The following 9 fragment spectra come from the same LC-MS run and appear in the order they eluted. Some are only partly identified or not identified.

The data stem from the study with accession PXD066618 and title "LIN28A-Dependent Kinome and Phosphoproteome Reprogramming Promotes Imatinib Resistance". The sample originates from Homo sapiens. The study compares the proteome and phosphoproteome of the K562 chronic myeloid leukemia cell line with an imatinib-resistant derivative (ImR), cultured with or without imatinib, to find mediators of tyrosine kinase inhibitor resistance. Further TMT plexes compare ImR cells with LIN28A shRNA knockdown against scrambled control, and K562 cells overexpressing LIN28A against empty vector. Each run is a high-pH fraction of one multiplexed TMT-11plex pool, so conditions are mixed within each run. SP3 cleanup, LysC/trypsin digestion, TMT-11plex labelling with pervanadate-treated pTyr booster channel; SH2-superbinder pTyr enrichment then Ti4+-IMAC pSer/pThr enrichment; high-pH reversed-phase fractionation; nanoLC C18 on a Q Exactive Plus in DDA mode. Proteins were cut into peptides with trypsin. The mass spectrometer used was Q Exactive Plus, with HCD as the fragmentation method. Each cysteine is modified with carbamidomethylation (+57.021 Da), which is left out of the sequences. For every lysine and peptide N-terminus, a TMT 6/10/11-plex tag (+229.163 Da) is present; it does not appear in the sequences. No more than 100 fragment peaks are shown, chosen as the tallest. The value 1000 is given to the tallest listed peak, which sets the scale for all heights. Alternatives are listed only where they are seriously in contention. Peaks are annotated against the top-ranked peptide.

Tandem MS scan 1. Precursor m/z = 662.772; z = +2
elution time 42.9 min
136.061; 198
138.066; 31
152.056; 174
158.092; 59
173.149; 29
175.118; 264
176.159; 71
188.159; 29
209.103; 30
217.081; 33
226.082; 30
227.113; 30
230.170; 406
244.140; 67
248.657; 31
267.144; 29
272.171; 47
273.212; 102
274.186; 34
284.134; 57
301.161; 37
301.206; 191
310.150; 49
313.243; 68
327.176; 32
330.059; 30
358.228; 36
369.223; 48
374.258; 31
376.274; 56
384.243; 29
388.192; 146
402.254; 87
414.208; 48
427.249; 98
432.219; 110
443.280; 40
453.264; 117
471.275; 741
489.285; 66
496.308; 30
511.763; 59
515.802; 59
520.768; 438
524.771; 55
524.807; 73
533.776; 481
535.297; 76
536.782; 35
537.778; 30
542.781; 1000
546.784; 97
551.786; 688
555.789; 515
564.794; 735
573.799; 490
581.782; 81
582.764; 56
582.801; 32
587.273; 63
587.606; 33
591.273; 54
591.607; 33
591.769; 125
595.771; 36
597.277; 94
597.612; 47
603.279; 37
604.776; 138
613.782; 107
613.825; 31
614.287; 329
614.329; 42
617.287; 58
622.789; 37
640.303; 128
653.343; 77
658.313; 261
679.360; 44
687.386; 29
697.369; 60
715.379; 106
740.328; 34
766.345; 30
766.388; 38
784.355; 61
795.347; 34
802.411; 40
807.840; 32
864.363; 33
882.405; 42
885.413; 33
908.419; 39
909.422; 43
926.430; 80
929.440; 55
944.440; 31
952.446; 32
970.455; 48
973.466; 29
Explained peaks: 175.118 is y1, 301.206 is b1, 402.254 is b2, 795.347 is b5, 158.092 is y1-NH3, 244.140 is y2-H3PO4, 432.219 is y4-H3PO4, 658.313 is y6-H3PO4, 384.243 is b2-H2O, 471.275 is b3-H3PO4, 697.369 is b5-H3PO4, 864.363 is b6-H2O, 273.212 is a1, 374.258 is a2, 613.782 is prec-H3PO4++, 230.170 is intact tag
Best candidate: ATS[Phospho]PESTS[Phospho]R [likely, 80%]; or ATS[Phospho]PES[Phospho]TSR [long shot, 15%]
The doubt is over which residue is modified.
Protein: Formin-binding protein 4 (FNBP4, Q8N3X1)
Observed mass: 1323.529 Da

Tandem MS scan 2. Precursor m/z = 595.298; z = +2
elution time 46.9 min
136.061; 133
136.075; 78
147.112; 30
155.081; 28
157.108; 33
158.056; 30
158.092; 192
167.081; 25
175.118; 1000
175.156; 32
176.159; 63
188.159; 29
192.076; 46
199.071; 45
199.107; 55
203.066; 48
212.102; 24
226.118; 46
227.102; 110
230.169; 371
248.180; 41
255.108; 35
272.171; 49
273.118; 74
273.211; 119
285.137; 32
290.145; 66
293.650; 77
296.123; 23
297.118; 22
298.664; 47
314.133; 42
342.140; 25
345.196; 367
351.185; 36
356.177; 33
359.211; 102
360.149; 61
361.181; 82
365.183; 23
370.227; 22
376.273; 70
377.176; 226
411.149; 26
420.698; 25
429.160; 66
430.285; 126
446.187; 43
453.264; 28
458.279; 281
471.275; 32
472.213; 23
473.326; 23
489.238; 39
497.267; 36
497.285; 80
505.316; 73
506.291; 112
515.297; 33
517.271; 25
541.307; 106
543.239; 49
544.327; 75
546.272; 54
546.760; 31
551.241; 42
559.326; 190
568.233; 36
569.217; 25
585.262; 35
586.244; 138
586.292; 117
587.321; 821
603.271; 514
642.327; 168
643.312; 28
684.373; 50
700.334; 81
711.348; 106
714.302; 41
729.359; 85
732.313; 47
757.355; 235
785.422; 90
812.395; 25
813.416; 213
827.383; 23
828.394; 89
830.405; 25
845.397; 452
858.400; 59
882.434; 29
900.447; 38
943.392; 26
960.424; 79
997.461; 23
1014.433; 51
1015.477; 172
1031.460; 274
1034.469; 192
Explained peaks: 175.118 is y1, 290.145 is y2, 377.176 is y3, 603.271 is y5, 732.313 is y6, 845.397 is y7, 345.196 is b1, 458.279 is b2, 587.321 is b3, 684.373 is b4, 813.416 is b5, 900.447 is b6, 1015.477 is b7, 157.108 is y1-H2O, 158.092 is y1-NH3, 273.118 is y2-NH3, 360.149 is y3-NH3, 585.262 is y5-H2O, 586.244 is y5-NH3, 714.302 is y6-H2O, 827.383 is y7-H2O, 882.434 is b6-H2O, 997.461 is b7-H2O, 430.285 is a2, 559.326 is a3, 785.422 is a5, 586.292 is prec-H2O++, 199.107 is internal EP-CO, 203.066 is internal SD, 227.102 is internal EP, 296.123 is internal PES-H2O, 314.133 is internal PES, 429.160 is internal PESD, 230.169 is intact tag
Best candidate: DLEPESDR [near certain, 99%]
Protein: Apoptotic chromatin condensation inducer in the nucleus (ACIN1, Q9UKV3)
Observed mass: 1188.581 Da

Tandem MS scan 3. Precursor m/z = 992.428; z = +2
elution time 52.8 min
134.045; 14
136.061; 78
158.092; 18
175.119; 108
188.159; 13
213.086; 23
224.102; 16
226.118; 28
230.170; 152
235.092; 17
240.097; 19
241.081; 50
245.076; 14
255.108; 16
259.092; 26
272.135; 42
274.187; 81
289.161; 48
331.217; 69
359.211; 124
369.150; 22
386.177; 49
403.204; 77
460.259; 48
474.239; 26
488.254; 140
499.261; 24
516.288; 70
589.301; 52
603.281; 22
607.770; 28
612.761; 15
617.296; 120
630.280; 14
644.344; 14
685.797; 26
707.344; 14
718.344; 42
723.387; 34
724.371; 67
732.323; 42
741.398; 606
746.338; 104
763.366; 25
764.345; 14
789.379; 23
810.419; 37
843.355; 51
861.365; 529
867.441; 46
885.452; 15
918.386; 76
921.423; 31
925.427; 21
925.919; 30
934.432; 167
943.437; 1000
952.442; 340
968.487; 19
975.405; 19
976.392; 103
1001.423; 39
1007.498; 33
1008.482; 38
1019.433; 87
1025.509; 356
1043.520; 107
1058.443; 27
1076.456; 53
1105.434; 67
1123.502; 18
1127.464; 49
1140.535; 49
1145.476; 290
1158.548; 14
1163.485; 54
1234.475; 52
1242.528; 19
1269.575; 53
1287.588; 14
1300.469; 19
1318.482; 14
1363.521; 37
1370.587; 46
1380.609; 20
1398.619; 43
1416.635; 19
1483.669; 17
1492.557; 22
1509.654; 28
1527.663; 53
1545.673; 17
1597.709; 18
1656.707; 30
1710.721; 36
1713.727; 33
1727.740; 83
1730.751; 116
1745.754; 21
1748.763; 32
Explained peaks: 175.119 is y1, 289.161 is y2, 403.204 is y3, 516.288 is y4, 644.344 is y5, 741.398 is y6, 359.211 is b1, 488.254 is b2, 617.296 is b3, 746.338 is b4, 861.365 is b5, 918.386 is b6, 1019.433 is b7, 1076.456 is b8, 158.092 is y1-NH3, 272.135 is y2-NH3, 386.177 is y3-NH3, 499.261 is y4-NH3, 724.371 is y6-NH3, 810.419 is y7-H3PO4, 867.441 is y8-H3PO4, 968.487 is y9-H3PO4, 1025.509 is y10-H3PO4, 1140.535 is y11-H3PO4, 1269.575 is y12-H3PO4, 1398.619 is y13-H3PO4, 1527.663 is y14-H3PO4, 843.355 is b5-H2O, 1001.423 is b7-H2O, 1058.443 is b8-H2O, 1145.476 is b9-H3PO4, 1242.528 is b10-H3PO4, 1370.587 is b11-H3PO4, 1483.669 is b12-H3PO4, 1597.709 is b13-H3PO4, 331.217 is a1, 460.259 is a2, 589.301 is a3, 718.344 is a4, 943.437 is prec-H3PO4++, 226.118 is internal PQ, 241.081 is internal EE-H2O, 245.076 is internal ED, 259.092 is internal EE, 230.170 is intact tag
Best candidate: EEEEDGTGS[Phospho]PQLNNR [near certain, 99%]
Protein: Beta-arrestin-1 (ARRB1, P49407)
Observed mass: 1982.841 Da

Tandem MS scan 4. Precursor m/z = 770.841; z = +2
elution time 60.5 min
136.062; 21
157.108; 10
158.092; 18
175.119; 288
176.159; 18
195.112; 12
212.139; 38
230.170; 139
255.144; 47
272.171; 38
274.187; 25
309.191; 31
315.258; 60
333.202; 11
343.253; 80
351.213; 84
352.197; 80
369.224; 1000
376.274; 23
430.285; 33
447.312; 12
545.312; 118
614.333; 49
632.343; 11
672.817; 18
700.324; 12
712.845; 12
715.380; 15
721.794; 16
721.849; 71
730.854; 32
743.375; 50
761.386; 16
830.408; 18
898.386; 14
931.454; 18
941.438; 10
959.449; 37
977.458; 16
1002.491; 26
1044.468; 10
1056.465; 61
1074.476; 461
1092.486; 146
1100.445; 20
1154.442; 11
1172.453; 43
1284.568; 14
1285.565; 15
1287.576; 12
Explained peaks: 175.119 is y1, 272.171 is y2, 369.224 is y3, 343.253 is b1, 430.285 is b2, 545.312 is b3, 632.343 is b4, 761.386 is b5, 1172.453 is b8, 157.108 is y1-H2O, 158.092 is y1-NH3, 255.144 is y2-NH3, 351.213 is y3-H2O, 352.197 is y3-NH3, 898.386 is y8-H3PO4, 1100.445 is y10-H3PO4, 614.333 is b4-H2O, 743.375 is b5-H2O, 830.408 is b6-H3PO4, 959.449 is b7-H3PO4, 1074.476 is b8-H3PO4, 1154.442 is b8-H2O, 315.258 is a1, 721.849 is prec-H3PO4++, 195.112 is internal PP, 230.170 is intact tag
Best candidate: ISDSES[Phospho]EDPPR [likely, 70%]; or ISDS[Phospho]ESEDPPR [long shot, 25%]
The doubt is over which residue is modified.
Protein: Protein IWS1 homolog (IWS1, Q96ST2)
Observed mass: 1539.667 Da

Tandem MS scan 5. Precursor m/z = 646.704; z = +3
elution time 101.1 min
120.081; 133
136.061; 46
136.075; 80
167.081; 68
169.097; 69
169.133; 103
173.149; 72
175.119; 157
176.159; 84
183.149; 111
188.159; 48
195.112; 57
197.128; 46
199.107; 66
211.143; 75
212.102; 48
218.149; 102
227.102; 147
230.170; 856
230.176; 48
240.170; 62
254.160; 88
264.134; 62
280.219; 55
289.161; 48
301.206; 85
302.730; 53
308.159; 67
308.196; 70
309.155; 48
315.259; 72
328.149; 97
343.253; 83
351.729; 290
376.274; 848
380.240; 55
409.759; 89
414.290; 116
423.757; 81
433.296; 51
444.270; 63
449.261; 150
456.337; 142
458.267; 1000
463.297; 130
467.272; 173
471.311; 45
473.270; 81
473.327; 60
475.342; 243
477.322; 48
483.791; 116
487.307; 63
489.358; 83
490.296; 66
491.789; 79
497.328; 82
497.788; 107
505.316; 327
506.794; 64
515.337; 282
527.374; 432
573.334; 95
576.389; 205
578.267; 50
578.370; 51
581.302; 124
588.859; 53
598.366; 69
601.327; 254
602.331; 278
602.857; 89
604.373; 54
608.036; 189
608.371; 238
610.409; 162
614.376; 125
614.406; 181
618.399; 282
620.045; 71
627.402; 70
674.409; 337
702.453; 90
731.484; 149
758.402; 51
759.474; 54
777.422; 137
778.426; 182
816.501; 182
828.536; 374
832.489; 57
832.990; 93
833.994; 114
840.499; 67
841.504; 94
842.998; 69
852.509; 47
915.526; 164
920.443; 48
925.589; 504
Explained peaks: 376.274 is y1, 505.316 is y2, 618.399 is y3, 731.484 is y4, 828.536 is y5, 925.589 is y6, 463.297 is y6++, 702.453 is b2, 351.729 is b2++, 759.474 is b3, 380.240 is b3++, 423.757 is b4++, 487.307 is y2-H2O, 581.302 is y8-H2O++, 915.526 is b5-H3PO4, 458.267 is b5-H3PO4++, 506.794 is b6-H3PO4++, 308.196 is internal PPL, 230.170 is intact tag
Best candidate: KDGSS[Phospho]PPLLEK [very likely, 95%]
Protein: BCL-6 corepressor (BCOR, Q6W2J9)
Observed mass: 1937.090 Da

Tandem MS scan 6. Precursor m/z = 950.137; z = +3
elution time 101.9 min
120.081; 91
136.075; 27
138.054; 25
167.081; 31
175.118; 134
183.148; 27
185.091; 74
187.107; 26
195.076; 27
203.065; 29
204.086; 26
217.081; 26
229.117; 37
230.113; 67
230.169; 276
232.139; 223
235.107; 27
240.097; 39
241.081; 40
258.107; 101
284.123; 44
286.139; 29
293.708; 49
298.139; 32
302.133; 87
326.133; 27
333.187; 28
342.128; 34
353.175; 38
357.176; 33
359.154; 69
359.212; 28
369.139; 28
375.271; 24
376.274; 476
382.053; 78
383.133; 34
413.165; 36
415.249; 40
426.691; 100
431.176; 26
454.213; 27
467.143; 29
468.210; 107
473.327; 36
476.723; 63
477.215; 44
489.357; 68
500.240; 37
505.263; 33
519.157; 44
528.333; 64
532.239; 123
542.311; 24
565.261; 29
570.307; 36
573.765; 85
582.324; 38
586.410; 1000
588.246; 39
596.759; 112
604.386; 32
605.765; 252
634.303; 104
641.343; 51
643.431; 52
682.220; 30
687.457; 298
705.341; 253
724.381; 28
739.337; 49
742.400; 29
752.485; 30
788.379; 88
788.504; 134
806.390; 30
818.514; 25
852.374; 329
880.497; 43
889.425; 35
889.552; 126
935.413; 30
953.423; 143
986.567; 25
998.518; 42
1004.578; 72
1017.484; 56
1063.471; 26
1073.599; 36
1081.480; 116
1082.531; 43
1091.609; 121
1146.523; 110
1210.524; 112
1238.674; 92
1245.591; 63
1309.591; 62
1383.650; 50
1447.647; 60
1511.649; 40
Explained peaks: 376.274 is y1, 489.357 is y2, 586.410 is y3, 293.708 is y3++, 687.457 is y4, 788.504 is y5, 889.552 is y6, 1004.578 is y7, 1091.609 is y8, 1238.674 is y9, 505.263 is b2, 634.303 is b3, 705.341 is b4, 852.374 is b5, 953.423 is b6, 1081.480 is b7, 1210.524 is b8, 1309.591 is b9, 1511.649 is b11, 986.567 is y7-H2O, 1073.599 is y8-H2O, 570.307 is b3-CH4SO, 641.343 is b4-CH4SO, 788.379 is b5-CH4SO, 889.425 is b6-CH4SO, 935.413 is b6-H2O, 1017.484 is b7-CH4SO, 1063.471 is b7-H2O, 1146.523 is b8-CH4SO, 1245.591 is b9-CH4SO, 1447.647 is b11-CH4SO, 187.107 is internal VS, 203.065 is internal SD, 217.081 is internal DT, 229.117 is internal EV, 230.113 is internal TQ, 235.107 is internal FS, 240.097 is internal QE-H2O, 258.107 is internal QE, 284.123 is internal VSD-H2O, 302.133 is internal VSD, 357.176 is internal QEV, 359.154 is internal TQE, 431.176 is internal EVSD, 120.081 is F immonium, 230.169 is intact tag
Best candidate: M[Oxidation]QEAM[Oxidation]TQEVSDVFSDTTTPIK [near certain, 99%]
Protein: Vinculin (VCL, P18206)
Observed mass: 2847.389 Da

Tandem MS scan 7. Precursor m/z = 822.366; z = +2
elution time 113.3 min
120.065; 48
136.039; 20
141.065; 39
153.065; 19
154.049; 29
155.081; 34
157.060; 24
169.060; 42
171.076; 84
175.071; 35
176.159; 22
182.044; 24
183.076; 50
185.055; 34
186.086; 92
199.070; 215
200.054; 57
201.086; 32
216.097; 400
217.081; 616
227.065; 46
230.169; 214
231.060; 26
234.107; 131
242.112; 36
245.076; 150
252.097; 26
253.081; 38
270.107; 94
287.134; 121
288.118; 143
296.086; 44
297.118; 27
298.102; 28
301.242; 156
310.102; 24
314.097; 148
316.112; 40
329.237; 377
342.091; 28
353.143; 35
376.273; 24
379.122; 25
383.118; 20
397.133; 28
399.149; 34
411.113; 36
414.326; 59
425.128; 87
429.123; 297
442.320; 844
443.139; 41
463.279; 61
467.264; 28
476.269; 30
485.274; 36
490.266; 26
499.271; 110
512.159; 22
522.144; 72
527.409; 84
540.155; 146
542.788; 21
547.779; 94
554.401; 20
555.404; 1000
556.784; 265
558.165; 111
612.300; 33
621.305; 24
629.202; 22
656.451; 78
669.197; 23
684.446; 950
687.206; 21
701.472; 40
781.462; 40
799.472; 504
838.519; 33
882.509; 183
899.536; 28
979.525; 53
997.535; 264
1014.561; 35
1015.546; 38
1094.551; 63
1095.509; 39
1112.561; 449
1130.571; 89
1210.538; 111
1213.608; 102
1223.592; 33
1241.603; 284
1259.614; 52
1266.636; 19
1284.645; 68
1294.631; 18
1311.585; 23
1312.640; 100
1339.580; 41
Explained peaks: 120.065 is y1, 234.107 is y2, 329.237 is b1, 442.320 is b2, 555.404 is b3, 684.446 is b4, 799.472 is b5, 1095.509 is b7, 1210.538 is b8, 1339.580 is b9, 216.097 is y2-H2O, 217.081 is y2-NH3, 287.134 is y3-H2O, 288.118 is y3-NH3, 781.462 is b5-H2O, 882.509 is b6-H3PO4, 997.535 is b7-H3PO4, 1112.561 is b8-H3PO4, 1241.603 is b9-H3PO4, 1312.640 is b10-H3PO4, 301.242 is a1, 414.326 is a2, 527.409 is a3, 656.451 is a4, 1311.585 is a9, 183.076 is internal EA-H2O, 186.086 is internal AN, 201.086 is internal EA, 227.065 is internal ED-H2O, 231.060 is internal DD, 245.076 is internal ED, 298.102 is internal DEA-H2O, 316.112 is internal DEA, 230.169 is intact tag
Best candidate: VLIEDT[Phospho]DDEANT [near certain, 99%]
Protein: Solute carrier family 53 member 1 (XPR1, Q9UBH6)
Observed mass: 1642.717 Da

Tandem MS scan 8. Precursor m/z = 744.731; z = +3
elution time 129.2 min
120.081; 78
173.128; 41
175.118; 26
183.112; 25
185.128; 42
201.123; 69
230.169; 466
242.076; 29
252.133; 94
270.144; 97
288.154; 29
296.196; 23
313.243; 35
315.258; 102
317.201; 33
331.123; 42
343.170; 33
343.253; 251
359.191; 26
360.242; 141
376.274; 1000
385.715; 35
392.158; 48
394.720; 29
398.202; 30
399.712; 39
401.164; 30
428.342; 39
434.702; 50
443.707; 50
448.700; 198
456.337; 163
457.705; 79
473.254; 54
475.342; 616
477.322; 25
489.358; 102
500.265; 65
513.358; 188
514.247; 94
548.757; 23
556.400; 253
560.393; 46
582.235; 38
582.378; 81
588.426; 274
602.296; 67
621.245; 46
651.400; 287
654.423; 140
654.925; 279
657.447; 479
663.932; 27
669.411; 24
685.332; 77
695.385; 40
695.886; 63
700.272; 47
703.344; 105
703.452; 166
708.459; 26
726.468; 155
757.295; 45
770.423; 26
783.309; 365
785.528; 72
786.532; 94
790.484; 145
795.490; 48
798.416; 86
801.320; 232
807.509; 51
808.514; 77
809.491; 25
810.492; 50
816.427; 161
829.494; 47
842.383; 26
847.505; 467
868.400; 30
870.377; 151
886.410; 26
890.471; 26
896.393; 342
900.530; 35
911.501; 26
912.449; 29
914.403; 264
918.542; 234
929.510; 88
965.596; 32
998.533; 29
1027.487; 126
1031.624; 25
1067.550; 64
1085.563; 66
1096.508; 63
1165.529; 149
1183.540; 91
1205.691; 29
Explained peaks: 376.274 is y1, 475.342 is y2, 588.426 is y3, 703.452 is y4, 790.484 is y5, 847.505 is y6, 918.542 is y7, 1031.624 is y8, 1205.691 is y10, 317.201 is b1, 700.272 is b4, 801.320 is b5, 914.403 is b6, 1027.487 is b7, 829.494 is y6-H2O, 900.530 is y7-H2O, 473.254 is b3-H3PO4, 602.296 is b4-H3PO4, 703.344 is b5-H3PO4, 783.309 is b5-H2O, 816.427 is b6-H3PO4, 896.393 is b6-H2O, 929.510 is b7-H3PO4, 1096.508 is b8-H2O, 1183.540 is b9-H2O, 886.410 is a6, 173.128 is internal LS-CO, 183.112 is internal LS-H2O, 185.128 is internal LA, 201.123 is internal LS, 270.144 is internal LSS-H2O, 288.154 is internal LSS, 331.123 is internal AGSD, 359.191 is internal SSLA, 230.169 is intact tag
Best candidate: SSS[Phospho]ETILSSLAGSDIVK [toss-up, 55%]; or SS[Phospho]SETILSSLAGSDIVK [toss-up, 45%]
The doubt is over which residue is modified.
Protein: Cerebellar degeneration-related protein 2 (CDR2, Q01850)
Observed mass: 2231.171 Da

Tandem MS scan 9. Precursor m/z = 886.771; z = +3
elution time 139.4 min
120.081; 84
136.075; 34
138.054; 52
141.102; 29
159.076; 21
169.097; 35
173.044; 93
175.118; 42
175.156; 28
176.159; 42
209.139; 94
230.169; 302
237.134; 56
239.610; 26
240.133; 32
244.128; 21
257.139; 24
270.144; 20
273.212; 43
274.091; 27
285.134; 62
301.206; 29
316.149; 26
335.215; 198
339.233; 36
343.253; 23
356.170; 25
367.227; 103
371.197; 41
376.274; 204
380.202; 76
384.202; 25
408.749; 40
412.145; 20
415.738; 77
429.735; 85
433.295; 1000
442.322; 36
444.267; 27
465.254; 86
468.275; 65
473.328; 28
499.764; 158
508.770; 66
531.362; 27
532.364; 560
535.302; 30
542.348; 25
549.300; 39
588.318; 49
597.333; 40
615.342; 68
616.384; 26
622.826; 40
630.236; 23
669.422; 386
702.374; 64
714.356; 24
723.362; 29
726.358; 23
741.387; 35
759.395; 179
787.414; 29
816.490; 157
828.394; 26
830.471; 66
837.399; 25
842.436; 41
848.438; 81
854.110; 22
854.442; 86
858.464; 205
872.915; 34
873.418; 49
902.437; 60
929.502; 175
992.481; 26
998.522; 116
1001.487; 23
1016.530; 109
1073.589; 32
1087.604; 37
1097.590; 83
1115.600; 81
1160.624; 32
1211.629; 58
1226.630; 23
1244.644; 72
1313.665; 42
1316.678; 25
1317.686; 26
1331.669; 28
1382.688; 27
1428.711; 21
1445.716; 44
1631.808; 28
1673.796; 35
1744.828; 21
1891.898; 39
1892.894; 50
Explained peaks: 376.274 is y1, 433.295 is y2, 532.364 is y3, 669.422 is y4, 335.215 is y4++, 816.490 is y5, 408.749 is y5++, 444.267 is y6++, 1073.589 is y8, 1160.624 is y9, 367.227 is b1, 468.275 is b2, 615.342 is b3, 702.374 is b4, 759.395 is b5, 380.202 is b5++, 858.464 is b6, 429.735 is b6++, 929.502 is b7, 465.254 is b7++, 1016.530 is b8, 508.770 is b8++, 1115.600 is b9, 1244.644 is b10, 622.826 is b10++, 1331.669 is b11, 1316.678 is y11-H3PO4, 1445.716 is y12-H3PO4, 723.362 is y12-H3PO4++, 1631.808 is y14-H3PO4, 597.333 is b3-H2O, 741.387 is b5-H2O, 371.197 is b5-H2O++, 998.522 is b8-H2O, 499.764 is b8-H2O++, 1097.590 is b9-H2O, 549.300 is b9-H2O++, 1226.630 is b10-H2O, 1313.665 is b11-H2O, 1673.796 is b15-H3PO4, 837.399 is b15-H3PO4++, 1744.828 is b16-H3PO4, 872.915 is b16-H3PO4++, 1891.898 is b17-H3PO4, 339.233 is a1, 830.471 is a6, 1087.604 is a9, 854.110 is prec-H3PO4+++, 159.076 is internal AS, 209.139 is internal HV-CO, 237.134 is internal HV, 244.128 is internal SGV, 257.139 is internal FH-CO, 285.134 is internal FH, 316.149 is internal SVE, 356.170 is internal AFH, 384.202 is internal FHV, 120.081 is F immonium, 230.169 is intact tag, 873.418 is b16-H3PO4++ M+1, 1317.686 is y11-H3PO4 M+1, 1892.894 is b17-H3PO4 M+1
Best candidate: HTFSGVASVESS[Phospho]SGEAFHVGK [likely, 70%]; or HTFSGVASVES[Phospho]SSGEAFHVGK [long shot, 25%]; or HTFSGVASVESSS[Phospho]GEAFHVGK [long shot, 5%]
The doubt is over which residue is modified.
Protein: Alpha-2-HS-glycoprotein (AHSG, P12763)
Observed mass: 2657.291 Da